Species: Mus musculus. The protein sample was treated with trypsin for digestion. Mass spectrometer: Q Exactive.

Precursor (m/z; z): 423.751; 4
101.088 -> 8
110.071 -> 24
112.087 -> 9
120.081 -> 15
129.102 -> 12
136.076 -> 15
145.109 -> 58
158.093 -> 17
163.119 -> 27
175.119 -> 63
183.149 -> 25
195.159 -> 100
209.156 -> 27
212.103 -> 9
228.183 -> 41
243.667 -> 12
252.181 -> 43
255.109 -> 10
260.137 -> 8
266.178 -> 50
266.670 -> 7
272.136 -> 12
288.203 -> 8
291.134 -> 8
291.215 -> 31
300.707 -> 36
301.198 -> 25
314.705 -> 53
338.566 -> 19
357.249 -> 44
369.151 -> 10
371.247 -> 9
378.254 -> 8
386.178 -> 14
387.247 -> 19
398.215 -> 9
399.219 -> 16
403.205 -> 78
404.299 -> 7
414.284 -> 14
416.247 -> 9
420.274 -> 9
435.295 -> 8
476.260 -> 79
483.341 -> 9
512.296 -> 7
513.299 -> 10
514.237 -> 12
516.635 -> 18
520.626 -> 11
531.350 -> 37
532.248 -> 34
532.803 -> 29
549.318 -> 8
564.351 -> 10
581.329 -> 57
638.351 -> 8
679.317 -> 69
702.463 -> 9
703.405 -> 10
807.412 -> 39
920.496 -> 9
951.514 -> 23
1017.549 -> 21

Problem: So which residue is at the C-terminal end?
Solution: That is arginine (R).

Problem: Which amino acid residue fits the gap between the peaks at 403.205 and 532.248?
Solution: Here the gap is 129.043, a match for glutamate (E) with its residue mass of 129.043.

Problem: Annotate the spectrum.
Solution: 175.119 y1, 403.205 y4, 532.248 y5, 679.317 y6, 951.514 y7, 476.260 y7²⁺, 532.803 y8²⁺, 581.329 y9²⁺, 638.351 y10²⁺, 209.156 b1²⁺, 531.350 b2, 266.178 b2²⁺, 314.705 b3²⁺, 371.247 b4²⁺, 338.566 b5³⁺, 158.093 y1-NH3, 272.136 y2-NH3, 386.178 y4-NH3, 514.237 y5-H2O, 212.103 internal-NP, 420.274 internal-K[iTRAQ4plex]F, 483.341 internal-PIK[iTRAQ4plex], 549.318 internal-K[iTRAQ4plex]FE, 112.087 immonium R-NH3, 120.081 immonium F, 145.109 cleaved tag

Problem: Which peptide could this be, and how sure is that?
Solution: [iTRAQ4plex]-K[iTRAQ4plex]NPIK[iTRAQ4plex]FEGGNR - probable, 90%